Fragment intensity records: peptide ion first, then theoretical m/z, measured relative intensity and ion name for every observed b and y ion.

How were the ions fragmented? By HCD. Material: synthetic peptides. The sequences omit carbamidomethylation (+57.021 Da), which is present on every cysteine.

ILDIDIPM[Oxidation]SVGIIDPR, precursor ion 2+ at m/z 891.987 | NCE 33
175.119 3 <y1>
227.175 9 <b2>
272.172 100 <y2>
342.202 29 <b3>
387.199 1 <y3>
455.286 5 <b4>
500.283 1 <y4>
550.792 3 <y10(2+)>
570.313 23 <b5>
607.334 1 <y11(2+)>
613.367 1 <y5>
670.388 5 <y6>
683.397 2 <b6>
769.457 1 <y7>
856.489 2 <y8>
1003.524 1 <y9>
1014.518 1 <b9>
1100.577 28 <y10>
1170.608 1 <b11>
1213.661 2 <y11>
1283.692 1 <b12>
1328.688 4 <y12>
1441.772 1 <y13>
1556.799 1 <y14>

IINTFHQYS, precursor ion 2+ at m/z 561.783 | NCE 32
106.050 15 <y1>
227.175 51 <b2>
269.113 7 <y2>
341.218 9 <b3>
397.172 11 <y3>
442.266 4 <b4>
534.231 73 <y4>
589.334 3 <b5>
681.299 17 <y5>
726.393 5 <b6>
782.347 23 <y6>
854.452 5 <b7>
896.390 100 <y7>
1009.474 33 <y8>

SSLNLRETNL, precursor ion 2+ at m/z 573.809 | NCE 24
132.102 20 <y1>
175.071 36 <b2>
246.145 42 <y2>
288.155 10 <b3>
347.193 8 <y3>
400.717 1 <b7(2+)>
402.198 19 <b4>
430.235 2 <y7(2+)>
451.241 6 <b8(2+)>
476.235 5 <y4>
486.777 39 <y8(2+)>
508.262 36 <b9(2+)>
515.282 14 <b5>
530.293 7 <y9(2+)>
632.336 54 <y5>
671.383 18 <b6>
745.420 42 <y6>
800.426 16 <b7>
859.463 100 <y7>
901.474 52 <b8>
972.547 34 <y8>
1015.517 30 <b9>
1059.579 3 <y9>

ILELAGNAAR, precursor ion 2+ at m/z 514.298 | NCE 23
175.119 4 <y1>
227.175 100 <b2>
246.156 5 <y2>
280.151 4 <y6(2+)>
317.193 5 <y3>
336.693 2 <y7(2+)>
356.218 64 <b3>
401.214 14 <y8(2+)>
431.236 7 <y4>
457.756 16 <y9(2+)>
469.302 17 <b4>
488.258 75 <y5>
540.339 15 <b5>
559.295 71 <y6>
597.361 1 <b6>
672.379 44 <y7>
711.404 1 <b7>
782.441 1 <b8>
801.421 90 <y8>
853.478 1 <b9>
914.505 9 <y9>

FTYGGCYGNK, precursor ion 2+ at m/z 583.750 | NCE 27
147.113 3 <y1>
249.123 34 <b2>
261.156 3 <y2>
318.177 7 <y3>
412.187 1 <b3>
459.692 24 <y8(2+)>
469.208 2 <b4>
481.241 6 <y4>
510.216 5 <y9(2+)>
641.271 3 <y5>
698.293 15 <y6>
755.314 68 <y7>
918.377 100 <y8>
1019.425 18 <y9>

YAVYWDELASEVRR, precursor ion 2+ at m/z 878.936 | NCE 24
175.119 38 <y1>
235.108 11 <b2>
334.176 11 <b3>
430.288 30 <y3>
480.267 100 <y8(2+)>
497.239 10 <b4>
630.820 7 <y10(2+)>
712.352 9 <y11(2+)>
761.886 9 <y12(2+)>
798.346 47 <b6>
830.484 10 <y7>
927.388 9 <b7>
959.527 81 <y8>
1111.510 8 <b9>
1582.754 11 <b13>

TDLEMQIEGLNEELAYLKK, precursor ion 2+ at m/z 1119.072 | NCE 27
275.208 27 <y2>
330.166 27 <b3>
388.292 36 <y3>
459.209 42 <b4>
590.249 27 <b5>
718.308 37 <b6>
831.392 32 <b7>
889.971 26 <y15(2+)>
1017.456 27 <b9>
1107.604 44 <y9>
1220.688 29 <y10>
1277.710 66 <y11>
1406.753 100 <y12>
1519.837 38 <y13>
1647.895 32 <y14>

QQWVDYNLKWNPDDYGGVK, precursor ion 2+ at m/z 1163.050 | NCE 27
147.113 14 <y1>
257.124 43 <b2>
303.203 17 <y3>
360.224 37 <y4>
443.204 30 <b3>
523.287 73 <y5>
638.314 31 <y6>
834.904 23 <y14(2+)>
850.394 100 <y8>
964.437 90 <y9>
1034.992 34 <y17(2+)>
1089.998 17 <b18(2+)>
1150.516 82 <y10>
1278.611 55 <y11>
1361.664 14 <b10>
1505.738 33 <y13>
1668.802 21 <y14>
1783.829 40 <y15>